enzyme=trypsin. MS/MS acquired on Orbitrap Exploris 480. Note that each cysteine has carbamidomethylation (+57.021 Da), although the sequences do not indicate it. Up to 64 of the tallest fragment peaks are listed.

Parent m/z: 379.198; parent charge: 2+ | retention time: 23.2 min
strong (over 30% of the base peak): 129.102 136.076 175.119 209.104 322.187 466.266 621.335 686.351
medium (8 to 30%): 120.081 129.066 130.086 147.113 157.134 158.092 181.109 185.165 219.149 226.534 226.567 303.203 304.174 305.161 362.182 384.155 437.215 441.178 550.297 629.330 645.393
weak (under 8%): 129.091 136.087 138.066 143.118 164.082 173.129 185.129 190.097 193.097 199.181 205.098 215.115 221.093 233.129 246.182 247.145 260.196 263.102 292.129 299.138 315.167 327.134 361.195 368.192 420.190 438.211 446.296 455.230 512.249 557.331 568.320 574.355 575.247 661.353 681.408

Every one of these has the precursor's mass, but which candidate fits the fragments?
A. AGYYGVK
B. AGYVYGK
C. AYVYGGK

AGYYGVK, option A.

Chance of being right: 0.99
Assignments: [(129.066, "b2"), (129.102, "y1-H2O"), (130.086, "y1-NH3"), (136.076, "immonium Y"), (147.113, "y1"), (246.182, "y2"), (292.129, "b3"), (303.203, "y3"), (315.167, "y5^2"), (384.155, "int(GYY)"), (441.178, "int(GYYG)"), (466.266, "y4"), (629.330, "y5"), (686.351, "y6")]